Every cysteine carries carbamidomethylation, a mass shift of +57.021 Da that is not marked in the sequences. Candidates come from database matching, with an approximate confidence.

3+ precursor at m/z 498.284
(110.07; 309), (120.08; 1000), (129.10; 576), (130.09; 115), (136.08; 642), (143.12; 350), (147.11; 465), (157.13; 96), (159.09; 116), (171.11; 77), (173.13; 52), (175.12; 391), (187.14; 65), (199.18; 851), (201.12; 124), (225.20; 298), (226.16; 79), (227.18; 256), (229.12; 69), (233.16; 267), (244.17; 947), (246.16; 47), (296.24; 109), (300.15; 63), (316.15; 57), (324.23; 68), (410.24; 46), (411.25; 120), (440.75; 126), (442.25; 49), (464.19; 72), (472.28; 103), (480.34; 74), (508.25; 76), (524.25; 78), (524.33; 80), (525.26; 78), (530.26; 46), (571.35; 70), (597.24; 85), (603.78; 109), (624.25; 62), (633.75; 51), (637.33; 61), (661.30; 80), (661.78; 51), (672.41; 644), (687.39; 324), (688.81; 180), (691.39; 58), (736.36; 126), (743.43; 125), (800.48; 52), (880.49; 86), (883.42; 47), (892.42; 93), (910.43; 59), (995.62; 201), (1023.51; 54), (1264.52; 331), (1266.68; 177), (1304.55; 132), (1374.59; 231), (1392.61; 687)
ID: LLSDLAHLDASLPK
Confidence in the match: probable
Other candidates: -
PTMs: none; Elemental formula: C67H113N17O21; Bond coverage: 5 of 13; Protein match: Dehydrogenase-like protein (Tb03.27F10.410, Q57WY0); Order not fixed by the main ion series: S3-A6, L8-L12
Annotation:
244.17: y(2)
199.18: a(2)
129.10: y(1)-H2O
147.11: y(1)
110.07: immonium H
227.18: b(2)
440.75: y(8)++
743.43: y(7)
130.09: y(1)-NH3
880.49: y(8)
226.16: y(2)-H2O
300.15: internal DLA
316.15: internal LSD

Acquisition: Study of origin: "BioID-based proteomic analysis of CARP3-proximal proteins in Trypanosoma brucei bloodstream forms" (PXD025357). Derived from Trypanosoma brucei. Experimental condition: material: cells; time: bloodstream form. The digest was prepared with trypsin. The spectra were recorded on Q Exactive. Fragment m/z values are singly charged equivalents where a charge could be assigned, and as recorded otherwise.